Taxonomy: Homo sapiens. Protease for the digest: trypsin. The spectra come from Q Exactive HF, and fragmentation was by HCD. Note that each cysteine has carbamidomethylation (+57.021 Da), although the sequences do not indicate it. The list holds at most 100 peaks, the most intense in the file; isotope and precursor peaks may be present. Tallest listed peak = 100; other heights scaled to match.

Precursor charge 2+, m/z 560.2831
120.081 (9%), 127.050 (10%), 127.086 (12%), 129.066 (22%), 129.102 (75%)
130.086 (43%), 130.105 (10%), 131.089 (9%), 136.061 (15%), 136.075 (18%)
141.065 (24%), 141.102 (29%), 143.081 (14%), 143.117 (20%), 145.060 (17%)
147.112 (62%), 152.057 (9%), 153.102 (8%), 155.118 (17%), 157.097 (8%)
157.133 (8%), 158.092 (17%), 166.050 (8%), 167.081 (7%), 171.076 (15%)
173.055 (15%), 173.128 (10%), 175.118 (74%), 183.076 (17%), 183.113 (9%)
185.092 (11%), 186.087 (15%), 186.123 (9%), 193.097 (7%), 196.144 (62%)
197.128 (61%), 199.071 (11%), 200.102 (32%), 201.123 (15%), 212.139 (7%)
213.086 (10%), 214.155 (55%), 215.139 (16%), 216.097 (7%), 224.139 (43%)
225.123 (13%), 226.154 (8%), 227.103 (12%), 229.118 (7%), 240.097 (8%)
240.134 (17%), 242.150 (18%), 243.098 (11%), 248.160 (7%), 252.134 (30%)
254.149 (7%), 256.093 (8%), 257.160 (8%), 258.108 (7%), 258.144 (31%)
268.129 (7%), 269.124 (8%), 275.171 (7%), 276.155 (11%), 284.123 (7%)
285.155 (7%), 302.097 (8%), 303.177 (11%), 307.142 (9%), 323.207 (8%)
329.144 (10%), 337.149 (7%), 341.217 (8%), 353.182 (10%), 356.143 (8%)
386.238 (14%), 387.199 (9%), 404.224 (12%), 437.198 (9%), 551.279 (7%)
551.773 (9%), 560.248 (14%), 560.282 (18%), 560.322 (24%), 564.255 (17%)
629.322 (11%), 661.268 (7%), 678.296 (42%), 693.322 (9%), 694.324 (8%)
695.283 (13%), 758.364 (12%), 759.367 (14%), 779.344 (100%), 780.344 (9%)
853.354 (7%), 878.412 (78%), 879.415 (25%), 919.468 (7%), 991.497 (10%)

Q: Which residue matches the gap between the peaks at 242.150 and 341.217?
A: The gap equals 99.067 and corresponds to valine (V), which has a residue mass of 99.068.

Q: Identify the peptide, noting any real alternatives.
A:
1. QLVTNCTQR (prob. 99%)

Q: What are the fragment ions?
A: 175.118: y1+ | 303.177: y2+ | 404.224: y3+ | 564.255: y4+ | 678.296: y5+ | 779.344: y6+ | 878.412: y7+ | 991.497: y8+ | 242.150: b2+ | 341.217: b3+ | 158.092: y1-NH3+ | 387.199: y3-NH3+ | 661.268: y5-NH3+ | 224.139: b2-H2O+ | 225.123: b2-NH3+ | 323.207: b3-H2O+ | 214.155: a2+ | 551.279: precursor-H2O++ | 551.773: precursor-NH3++ | 560.282: precursor++ | 780.344: y6+ iso1 | 879.415: y7+ iso1

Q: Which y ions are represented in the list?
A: y1, y2, y3, y4, y5, y6, y7 and y8.

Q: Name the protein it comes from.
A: G protein-coupled receptor kinase 6 (GRK6, P43250), residues 124 to 132.

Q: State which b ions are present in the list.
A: b2 and b3.